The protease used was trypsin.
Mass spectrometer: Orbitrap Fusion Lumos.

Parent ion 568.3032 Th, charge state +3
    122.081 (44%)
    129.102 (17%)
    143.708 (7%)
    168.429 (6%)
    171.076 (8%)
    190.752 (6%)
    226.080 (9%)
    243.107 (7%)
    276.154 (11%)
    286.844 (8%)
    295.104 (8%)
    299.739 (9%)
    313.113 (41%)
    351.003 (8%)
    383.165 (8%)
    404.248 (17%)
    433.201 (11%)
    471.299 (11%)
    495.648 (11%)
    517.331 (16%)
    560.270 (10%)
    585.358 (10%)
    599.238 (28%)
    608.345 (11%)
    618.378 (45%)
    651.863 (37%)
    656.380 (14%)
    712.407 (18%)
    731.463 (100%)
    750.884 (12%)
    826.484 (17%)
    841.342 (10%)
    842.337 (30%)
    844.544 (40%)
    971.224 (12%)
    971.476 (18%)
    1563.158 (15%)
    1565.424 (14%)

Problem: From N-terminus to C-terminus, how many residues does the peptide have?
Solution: A total of 15 residues.

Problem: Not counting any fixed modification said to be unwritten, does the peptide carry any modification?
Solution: Nope.

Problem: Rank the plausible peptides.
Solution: QSNASENQILTLKEK (confidence 0.98)

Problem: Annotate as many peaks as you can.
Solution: y2 at 276.154, y3 at 404.248, y4 at 517.331, y5 at 618.378, y6 at 731.463, y7 at 844.544, y10 2+ at 608.345, y11 2+ at 651.863, y1-H2O at 129.102, b3-NH3 at 313.113, b4-H2O at 383.165, b6-H2O at 599.238, b8-H2O at 841.342, internal NQ at 243.107

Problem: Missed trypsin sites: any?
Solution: Yes: after K13 (1 in all).